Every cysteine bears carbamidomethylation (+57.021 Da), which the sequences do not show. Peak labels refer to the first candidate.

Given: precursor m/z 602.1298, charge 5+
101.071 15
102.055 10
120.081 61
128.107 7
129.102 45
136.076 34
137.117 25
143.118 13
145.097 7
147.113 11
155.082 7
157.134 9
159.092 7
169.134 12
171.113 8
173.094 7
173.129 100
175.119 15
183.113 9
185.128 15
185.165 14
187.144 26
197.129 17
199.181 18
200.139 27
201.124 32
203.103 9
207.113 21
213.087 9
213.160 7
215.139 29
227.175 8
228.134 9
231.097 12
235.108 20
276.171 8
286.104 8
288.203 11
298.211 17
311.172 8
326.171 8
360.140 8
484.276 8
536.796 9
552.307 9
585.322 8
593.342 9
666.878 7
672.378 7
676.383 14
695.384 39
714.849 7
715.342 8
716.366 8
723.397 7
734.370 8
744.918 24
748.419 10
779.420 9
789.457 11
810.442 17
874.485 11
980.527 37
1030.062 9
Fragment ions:
| m/z | ion |
|---|---|
| 175.119 | y1 |
| 536.796 | y10²⁺ |
| 593.342 | y11²⁺ |
| 666.878 | y12²⁺ |
| 695.384 | y13²⁺ |
| 744.918 | y14²⁺ |
| 810.442 | y15²⁺ |
| 874.485 | y16²⁺ |
| 980.527 | y18²⁺ |
| 1030.062 | y19²⁺ |
| 201.124 | b2 |
| 183.113 | b2-H2O |
| 173.129 | a2 |
| 360.140 | internal TEE |
| 101.071 | imm. Q |
| 102.055 | imm. E |
| 120.081 | imm. F |
Proposed sequence: TVITEEFKVPDKMVGFIIGRGGEQISR [0.90]
PTMs: none | Chemical formula: C134H220N36O40S | Calculated monoisotopic mass: 3005.6008 Da | Mass error: +3.9 ppm | Explained intensity: 40% | Backbone bonds with an ion: 11 of 26 | Protein: Far upstream element-binding protein 3 (FUBP3, Q96I24) | Taxon: Homo sapiens | Order not fixed by the main ion series: T1-V2, I3-K8, P10-D11, I18-S26

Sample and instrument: This sample is of Homo sapiens origin. The sample: material: breast tumour tissue (FFPE) spiked with super-SILAC mix. Proteolytic enzyme: trypsin. The fragments were produced by HCD.